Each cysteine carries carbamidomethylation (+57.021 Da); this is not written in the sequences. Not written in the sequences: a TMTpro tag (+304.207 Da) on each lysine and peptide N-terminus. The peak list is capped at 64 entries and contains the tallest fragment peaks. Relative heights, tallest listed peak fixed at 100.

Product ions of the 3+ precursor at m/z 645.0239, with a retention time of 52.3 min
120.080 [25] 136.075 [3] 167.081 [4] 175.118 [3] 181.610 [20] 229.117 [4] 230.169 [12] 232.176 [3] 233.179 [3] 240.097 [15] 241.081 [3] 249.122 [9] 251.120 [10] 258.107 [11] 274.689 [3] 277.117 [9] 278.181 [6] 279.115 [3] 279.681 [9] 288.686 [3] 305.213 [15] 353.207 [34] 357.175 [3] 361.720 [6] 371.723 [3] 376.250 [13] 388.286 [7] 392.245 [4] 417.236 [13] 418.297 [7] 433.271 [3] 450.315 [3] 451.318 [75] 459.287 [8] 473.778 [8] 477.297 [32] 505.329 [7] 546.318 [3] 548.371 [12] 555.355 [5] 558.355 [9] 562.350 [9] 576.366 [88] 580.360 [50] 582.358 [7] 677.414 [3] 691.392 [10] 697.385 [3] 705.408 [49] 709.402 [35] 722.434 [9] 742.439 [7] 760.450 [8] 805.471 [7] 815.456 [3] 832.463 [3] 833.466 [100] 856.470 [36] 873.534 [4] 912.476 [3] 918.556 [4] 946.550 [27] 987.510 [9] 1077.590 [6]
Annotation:
451.318,y1 +K
580.360,y2 +E
709.402,y3 +E
856.470,y4 +F
987.510,y5 +M
376.250,b1 +A
477.297,b2 +T
576.366,b3 +V
705.408,b4 +E
833.466,b5 +Q
946.550,b6 +L
1077.590,b7 +M
562.350,y2-H2O
691.392,y3-H2O
459.287,b2-H2O
558.355,b3-H2O
815.456,b5-H2O
548.371,a3
677.414,a4
805.471,a5
918.556,a6
229.117,int(VE)
240.097,int(EQ-H2O)
249.122,int(FE-CO)
251.120,int(MF-CO)
258.107,int(EQ)
277.117,int(FE)
279.115,int(MF)
357.175,int(VEQ)
120.080,F immonium
305.213,cleaved tag
Candidate peptides:
  ATVEQLMFEEK, 99%
PTMs: only the fixed ones | Elemental formula: C74[13C]14H143N15[15N]4O26S | Calculated mass: 1932.0523 Da | Mass error: -1.3 ppm | Cleavages seen: 10 of 10 | Measured neutral mass: 1932.050 Da | Residues the ladder does not order: none

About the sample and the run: The sample was obtained from Homo sapiens. The study asks why Merkel cell carcinoma cells are sensitive to PRMT5 inhibition. Cells were treated with a PRMT5 inhibitor for 4, 8 or 12 days and profiled by multiplexed TMT proteomics, alongside CRISPR screening and transcriptome analysis of detained intron splicing. The sample: material: Merkel cell carcinoma cells. The proteins were cleaved with trypsin. Acquired on Orbitrap Eclipse with HCD.